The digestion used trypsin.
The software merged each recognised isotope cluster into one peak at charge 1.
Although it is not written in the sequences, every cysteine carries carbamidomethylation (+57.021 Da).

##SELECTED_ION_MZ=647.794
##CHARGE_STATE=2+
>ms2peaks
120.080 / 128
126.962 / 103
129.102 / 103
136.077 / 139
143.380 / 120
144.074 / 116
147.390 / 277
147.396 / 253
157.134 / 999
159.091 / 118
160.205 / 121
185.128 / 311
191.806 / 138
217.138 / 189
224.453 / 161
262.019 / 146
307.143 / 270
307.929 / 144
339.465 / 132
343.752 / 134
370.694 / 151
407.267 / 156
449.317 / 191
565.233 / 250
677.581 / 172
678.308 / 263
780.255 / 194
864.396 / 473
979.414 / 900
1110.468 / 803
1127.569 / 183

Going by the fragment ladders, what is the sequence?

At charge 2+, a precursor m/z of 647.794 gives a neutral mass of 1293.573 Da.

y series, C-terminal residue first, counted from water plus a proton (19.018):
y2 307.143: +288.125 = a gap, perhaps C(+57.02) + K
y4 565.233: +258.090 = perhaps E + E
y5 678.308: +113.075 = L/I
y6 864.396: +186.088 = W
y7 979.414: +115.018 = D
y8 1110.468: +131.054 = M
Delta mass, final y ion to intact peptide (MH+): 184.11 = a gap, perhaps A + L/I

That gives [gap 184.11]MDWL[gap 258.090][gap 288.125]; these steps do not settle the rest. Read L as L or I.

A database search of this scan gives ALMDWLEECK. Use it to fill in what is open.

AL accounts for the 184.11 gap (calc. 184.121).
EE accounts for the 258.090 gap (calc. 258.085).
C(+57.02)K accounts for the 288.125 gap (calc. 288.126).
Total: 1293.573 Da calculated, 1293.573 Da from the precursor.

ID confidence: 99%
Assigned peaks:
- 129.102: y1-H2O
- 157.134: a2
- 159.091: imm W
- 185.128: b2
- 307.143: y2
- 565.233: y4
- 678.308: y5
- 864.396: y6
- 979.414: y7
- 1110.468: y8